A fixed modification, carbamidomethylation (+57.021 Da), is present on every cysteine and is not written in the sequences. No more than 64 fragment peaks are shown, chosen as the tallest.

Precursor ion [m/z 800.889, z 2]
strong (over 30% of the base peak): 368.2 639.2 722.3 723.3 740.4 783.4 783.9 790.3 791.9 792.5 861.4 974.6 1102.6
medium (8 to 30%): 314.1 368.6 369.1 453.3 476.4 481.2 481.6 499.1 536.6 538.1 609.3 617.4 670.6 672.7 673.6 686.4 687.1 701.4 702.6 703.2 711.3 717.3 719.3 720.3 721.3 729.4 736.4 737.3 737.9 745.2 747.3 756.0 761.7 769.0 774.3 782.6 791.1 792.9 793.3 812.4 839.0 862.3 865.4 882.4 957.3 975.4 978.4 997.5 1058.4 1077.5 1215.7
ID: EQQIQIAADQEEAK
P(correct): 99%
Also possible: none
Mods: none
Theoretical neutral mass: 1599.7740 Da
Matched intensity: 48%
Bond coverage: 9 of 13
Source protein: Dynein heavy chain (AB1Y20_006588, A0AB34J026)
Order not shown by the fragments: E11-K14
Matched peaks:
b3-H2O: 368.2
y4: 476.4
b4-H2O: 481.2
b4: 499.1
b5-H2O: 609.3
y6-H2O: 701.4
y6: 719.3
b6-H2O: 722.3
y13++: 736.4
b6: 740.4
y7: 790.3
parent-H2O++: 791.9
y8: 861.4
y8 M+1: 862.3
b8-NH3: 865.4
b8: 882.4
y9: 974.6
y9 M+1: 975.4
b9: 997.5
y10: 1102.6
y11: 1215.7

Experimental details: The sample derives from Prymnesium parvum. Conditions of this sample: strain: 12B1; material: lyophilized cell pellet; extract: tryptic peptides (urea/SDS lysate). Proteolysis was carried out with trypsin. Acquisition: CID on Orbitrap Fusion. Fragment masses are of low resolution, good to about 0.5 m/z.